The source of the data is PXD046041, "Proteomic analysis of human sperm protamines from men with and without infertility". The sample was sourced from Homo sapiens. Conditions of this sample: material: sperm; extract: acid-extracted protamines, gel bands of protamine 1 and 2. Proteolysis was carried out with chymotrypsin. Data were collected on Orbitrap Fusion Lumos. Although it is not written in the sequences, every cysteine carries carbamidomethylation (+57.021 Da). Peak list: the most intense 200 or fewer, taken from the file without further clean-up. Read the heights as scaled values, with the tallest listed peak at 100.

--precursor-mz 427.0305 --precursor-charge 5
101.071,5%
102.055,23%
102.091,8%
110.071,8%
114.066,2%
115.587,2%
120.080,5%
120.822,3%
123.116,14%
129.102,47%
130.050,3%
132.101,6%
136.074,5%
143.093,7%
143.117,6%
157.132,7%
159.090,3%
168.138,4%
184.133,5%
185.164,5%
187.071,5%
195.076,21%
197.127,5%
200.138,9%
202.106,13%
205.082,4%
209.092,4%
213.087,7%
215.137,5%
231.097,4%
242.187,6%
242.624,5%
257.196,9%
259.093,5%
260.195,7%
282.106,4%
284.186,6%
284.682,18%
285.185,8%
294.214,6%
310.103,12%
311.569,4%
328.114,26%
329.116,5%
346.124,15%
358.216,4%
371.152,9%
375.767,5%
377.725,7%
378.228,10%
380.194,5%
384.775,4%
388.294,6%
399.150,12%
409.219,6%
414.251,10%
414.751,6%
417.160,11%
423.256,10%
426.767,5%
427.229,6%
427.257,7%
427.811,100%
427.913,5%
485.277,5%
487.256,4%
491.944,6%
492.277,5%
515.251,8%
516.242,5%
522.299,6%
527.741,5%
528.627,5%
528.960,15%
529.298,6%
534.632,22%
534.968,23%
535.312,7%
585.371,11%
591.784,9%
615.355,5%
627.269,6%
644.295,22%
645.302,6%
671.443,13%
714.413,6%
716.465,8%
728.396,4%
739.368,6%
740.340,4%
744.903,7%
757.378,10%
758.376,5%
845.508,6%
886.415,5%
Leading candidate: ETDAIQRTEELEEAKKKL, 99%
PTMs: none
Elemental formula: C90H155N25O34
Share of listed intensity explained: 29%
Bond coverage: 11 of 17
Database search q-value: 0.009
Order not shown by the fragments: E1-T2, R7-L11, A14-K15
Ions assigned:
132.10 → y1 +L
260.20 → y2 +K
388.29 → y3 +K
294.21 → y5(2+) +AK
716.47 → y6 +E
845.51 → y7 +E
423.26 → y7(2+)
491.94 → y12(3+)
534.63 → y13(3+) +Q
231.10 → b2 +ET
346.12 → b3 +D
417.16 → b4 +A
242.19 → y2-18
414.25 → y7-18(2+)
535.31 → y9-18(2+)
213.09 → b2-18
328.11 → b3-18
399.15 → b4-18
102.06 → a1
515.25 → internal-QRTE
516.24 → internal-RTEE
101.07 → imm. Q
329.12 → b3-18+i
414.75 → y7-18(2+)+i
492.28 → y12(3+)+i
534.97 → y13(3+)+i